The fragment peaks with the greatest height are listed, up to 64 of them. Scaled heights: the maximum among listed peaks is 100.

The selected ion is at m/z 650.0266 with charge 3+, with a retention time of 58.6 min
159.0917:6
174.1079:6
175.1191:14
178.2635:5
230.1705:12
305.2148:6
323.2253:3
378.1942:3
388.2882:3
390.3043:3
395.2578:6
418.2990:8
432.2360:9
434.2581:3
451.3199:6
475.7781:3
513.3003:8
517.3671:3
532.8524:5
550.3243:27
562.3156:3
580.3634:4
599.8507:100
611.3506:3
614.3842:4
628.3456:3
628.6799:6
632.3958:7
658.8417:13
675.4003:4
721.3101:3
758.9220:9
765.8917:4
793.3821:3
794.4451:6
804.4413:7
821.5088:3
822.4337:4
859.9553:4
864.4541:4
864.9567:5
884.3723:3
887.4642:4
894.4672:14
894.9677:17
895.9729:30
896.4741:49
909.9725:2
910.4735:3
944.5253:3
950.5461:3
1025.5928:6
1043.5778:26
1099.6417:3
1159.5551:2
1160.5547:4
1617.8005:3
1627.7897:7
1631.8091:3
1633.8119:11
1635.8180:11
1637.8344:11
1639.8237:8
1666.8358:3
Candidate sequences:
* (tmtpro)-LVDK(tmtpro)YC(cam)EAWR 99%
Modified residues: a TMTpro tag on the N-terminus, a TMTpro tag on K4 and carbamidomethylation on C6
Molecular formula: C76[13C]14H140N18[15N]4O23S
Calculated mass: 1947.0533 Da
Mass error: +2.4 ppm
Intensity explained: 18%
Bonds covered: 8 of 9
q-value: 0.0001
Protein match: Collagen alpha-1(XV) chain (Col15a1, O35206)
Residues whose order the peaks leave open: C6-E7
Labelled peaks:
  175.1191 y1
  432.2360 y3
  721.3101 y5
  884.3723 y6
  658.8417 y7 2+
  765.8917 y9 2+
  418.2990 b1
  517.3671 b2
  632.3958 b3
  532.8524 b4 2+
  614.3842 b5 2+
  758.9220 b7 2+
  794.4451 b8 2+
  390.3043 a1
  159.0917 Imm-W
  305.2148 tag ion

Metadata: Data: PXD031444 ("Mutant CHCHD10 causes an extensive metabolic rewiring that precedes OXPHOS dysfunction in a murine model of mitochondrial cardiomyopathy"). Sample organism: Mus musculus. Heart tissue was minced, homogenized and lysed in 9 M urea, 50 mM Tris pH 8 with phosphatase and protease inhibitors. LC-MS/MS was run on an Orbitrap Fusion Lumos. Sample details: material: heart. The digest was prepared with trypsin. Data were collected with HCD fragmentation on Orbitrap Fusion Lumos.